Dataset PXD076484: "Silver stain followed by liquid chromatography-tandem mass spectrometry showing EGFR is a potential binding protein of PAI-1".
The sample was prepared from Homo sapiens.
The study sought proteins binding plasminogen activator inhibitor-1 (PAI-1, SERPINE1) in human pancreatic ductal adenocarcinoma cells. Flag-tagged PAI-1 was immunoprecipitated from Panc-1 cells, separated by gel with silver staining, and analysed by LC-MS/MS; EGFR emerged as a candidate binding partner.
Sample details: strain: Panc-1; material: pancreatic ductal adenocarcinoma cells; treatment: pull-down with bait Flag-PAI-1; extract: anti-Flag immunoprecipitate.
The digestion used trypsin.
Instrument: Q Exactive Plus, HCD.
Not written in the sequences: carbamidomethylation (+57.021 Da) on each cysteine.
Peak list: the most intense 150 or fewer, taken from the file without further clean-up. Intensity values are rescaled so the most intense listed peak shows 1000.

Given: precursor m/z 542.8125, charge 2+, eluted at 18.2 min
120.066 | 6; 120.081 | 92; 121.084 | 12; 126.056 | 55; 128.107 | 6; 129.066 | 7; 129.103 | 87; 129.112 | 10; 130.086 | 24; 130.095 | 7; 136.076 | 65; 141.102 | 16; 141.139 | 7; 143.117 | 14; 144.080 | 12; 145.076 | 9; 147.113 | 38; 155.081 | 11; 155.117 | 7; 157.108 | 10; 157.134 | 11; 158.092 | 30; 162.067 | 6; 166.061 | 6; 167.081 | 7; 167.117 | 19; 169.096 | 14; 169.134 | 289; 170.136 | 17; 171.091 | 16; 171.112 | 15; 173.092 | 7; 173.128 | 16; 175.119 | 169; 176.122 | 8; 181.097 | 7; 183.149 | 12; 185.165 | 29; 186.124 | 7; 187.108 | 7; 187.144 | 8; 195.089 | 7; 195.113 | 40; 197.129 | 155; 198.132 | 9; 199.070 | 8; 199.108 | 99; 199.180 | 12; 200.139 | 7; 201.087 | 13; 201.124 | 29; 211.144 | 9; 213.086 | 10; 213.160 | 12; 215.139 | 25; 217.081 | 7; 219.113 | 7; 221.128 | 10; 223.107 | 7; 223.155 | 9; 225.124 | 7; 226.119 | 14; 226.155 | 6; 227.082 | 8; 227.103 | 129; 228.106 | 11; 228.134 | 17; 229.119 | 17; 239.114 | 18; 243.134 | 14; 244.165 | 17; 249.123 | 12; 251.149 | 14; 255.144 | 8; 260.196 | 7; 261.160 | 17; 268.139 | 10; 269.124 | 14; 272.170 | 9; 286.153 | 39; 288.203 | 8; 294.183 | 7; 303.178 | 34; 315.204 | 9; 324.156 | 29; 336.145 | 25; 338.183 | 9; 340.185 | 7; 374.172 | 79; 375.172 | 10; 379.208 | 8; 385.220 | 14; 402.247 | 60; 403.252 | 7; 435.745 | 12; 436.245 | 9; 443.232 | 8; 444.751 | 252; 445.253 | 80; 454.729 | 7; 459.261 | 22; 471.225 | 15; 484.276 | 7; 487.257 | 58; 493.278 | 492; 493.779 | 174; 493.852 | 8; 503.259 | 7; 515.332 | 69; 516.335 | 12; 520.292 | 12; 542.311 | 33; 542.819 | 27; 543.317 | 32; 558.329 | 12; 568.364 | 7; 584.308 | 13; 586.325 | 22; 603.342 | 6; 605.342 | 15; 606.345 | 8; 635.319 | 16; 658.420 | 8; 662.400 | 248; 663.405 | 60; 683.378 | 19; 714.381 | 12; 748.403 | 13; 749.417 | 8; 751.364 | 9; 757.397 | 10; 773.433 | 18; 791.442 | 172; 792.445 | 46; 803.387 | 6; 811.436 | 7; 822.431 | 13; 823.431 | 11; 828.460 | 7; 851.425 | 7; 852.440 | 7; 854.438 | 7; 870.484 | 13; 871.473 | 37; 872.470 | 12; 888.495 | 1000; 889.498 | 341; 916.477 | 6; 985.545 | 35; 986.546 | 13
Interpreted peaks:
y_1 +R 175.119
y_2 +Q 303.178
y_3 +V 402.247
y_4 +L 515.332
y_5 +F 662.400
y_6 +E 791.442
y_7 +P 888.495
y_7++ 444.751
y_8 +P 985.545
y_8++ 493.278
b_2 +VP 197.129
b_3 +P 294.183
b_6 +EFL 683.378
y_1-H2O 157.108
y_1-NH3 158.092
y_2-NH3 286.153
y_3-NH3 385.220
y_6-H2O 773.433
y_7-H2O 870.484
y_7-NH3 871.473
y_7-H2O++ 435.745
y_8-H2O++ 484.276
a_2 169.134
PP-CO internal 167.117
LV-CO internal 185.165
PP internal 195.113
PE-CO internal 199.108
VQ-CO internal 200.139
LV internal 213.160
PE internal 227.103
VQ internal 228.134
FL internal 261.160
PPE internal 324.156
PEF internal 374.172
PPEF internal 471.225
PEFL internal 487.257
PPEFL internal 584.308
PEFLV internal 586.325
PEFLVQ internal 714.381
imm. F 120.081
imm. F iso1 121.084
a_2 iso1 170.136
y_1 iso1 176.122
b_2 iso1 198.132
PE internal iso1 228.106
PEF internal iso1 375.172
y_3 iso1 403.252
y_7-H2O++ iso1 436.245
y_7++ iso1 445.253
y_8++ iso1 493.779
y_4 iso1 516.335
y_5 iso1 663.405
y_6 iso1 792.445
y_7-NH3 iso1 872.470
y_7 iso1 889.498
y_8 iso1 986.546
Best hit: VPPEFLVQR [confident, 99%]
Mods: none
Formula: C51H81N13O13
Calculated monoisotopic mass: 1083.6077 Da
Precursor mass error: +2.5 ppm
Matched intensity: 79%
Cleavages seen: 8 of 8
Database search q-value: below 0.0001
From protein: Mannosyl-oligosaccharide glucosidase (MOGS, Q13724)
Taxon: Homo sapiens
Observed mass: 1083.610 Da